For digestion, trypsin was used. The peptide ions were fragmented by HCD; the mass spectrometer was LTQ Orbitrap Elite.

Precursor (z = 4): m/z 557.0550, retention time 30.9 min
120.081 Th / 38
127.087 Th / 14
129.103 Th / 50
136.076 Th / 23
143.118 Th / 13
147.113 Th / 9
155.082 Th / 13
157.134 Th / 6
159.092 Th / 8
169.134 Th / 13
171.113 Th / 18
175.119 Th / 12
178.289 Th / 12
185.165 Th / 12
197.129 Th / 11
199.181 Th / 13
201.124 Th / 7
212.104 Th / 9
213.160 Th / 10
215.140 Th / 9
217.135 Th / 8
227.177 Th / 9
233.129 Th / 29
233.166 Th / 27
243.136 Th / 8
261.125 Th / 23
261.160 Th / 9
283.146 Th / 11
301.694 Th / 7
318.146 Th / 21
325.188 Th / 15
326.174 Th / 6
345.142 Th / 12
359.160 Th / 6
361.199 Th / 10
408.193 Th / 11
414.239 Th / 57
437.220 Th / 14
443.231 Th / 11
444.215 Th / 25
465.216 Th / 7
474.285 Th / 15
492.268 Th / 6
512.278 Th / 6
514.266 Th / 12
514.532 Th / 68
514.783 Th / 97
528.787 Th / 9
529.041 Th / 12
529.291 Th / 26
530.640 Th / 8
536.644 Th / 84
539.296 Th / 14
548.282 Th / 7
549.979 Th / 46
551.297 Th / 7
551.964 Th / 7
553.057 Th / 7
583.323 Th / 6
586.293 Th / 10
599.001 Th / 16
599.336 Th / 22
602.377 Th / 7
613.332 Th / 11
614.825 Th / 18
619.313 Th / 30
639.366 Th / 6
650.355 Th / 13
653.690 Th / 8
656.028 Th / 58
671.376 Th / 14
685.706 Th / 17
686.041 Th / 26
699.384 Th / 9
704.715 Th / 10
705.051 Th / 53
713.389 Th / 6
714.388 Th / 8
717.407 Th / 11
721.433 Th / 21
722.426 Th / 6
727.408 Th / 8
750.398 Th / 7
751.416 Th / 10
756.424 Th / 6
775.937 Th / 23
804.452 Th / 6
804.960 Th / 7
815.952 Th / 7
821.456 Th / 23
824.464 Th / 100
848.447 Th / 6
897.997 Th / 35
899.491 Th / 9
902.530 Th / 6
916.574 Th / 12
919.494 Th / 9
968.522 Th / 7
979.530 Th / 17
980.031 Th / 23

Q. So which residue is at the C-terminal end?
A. Lysine [K].

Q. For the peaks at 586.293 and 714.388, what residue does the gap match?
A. Between the peaks lies a gap of 128.095, matching lysine (K), for which the residue mass is 128.095.

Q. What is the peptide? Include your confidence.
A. IGPYFPPLRLEDLKEYFK
Est. probability: 0.99

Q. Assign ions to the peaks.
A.
824.464: y13++
514.783: y16++++ iso1
514.532: y16++++
414.239: y6++
129.103: y1-H2O
549.979: y13+++
120.081: immonium F
897.997: y14++
686.041: y16+++ iso1
529.291: y17++++ iso2
136.076: immonium Y
980.031: y15++ iso1
775.937: y12++
599.336: y14+++ iso1
318.146: int(GPY)
171.113: b2
685.706: y16+++
979.530: y15++
599.001: y14+++
143.118: a2
529.041: y17++++ iso1
514.266: int(RLED)
408.193: int(PYF)
586.293: y4
704.715: y17+++
147.113: y1
528.787: y17++++
727.408: y11++
714.388: y5
465.216: int(GPYF)
815.952: y13-NH3++
756.424: b13++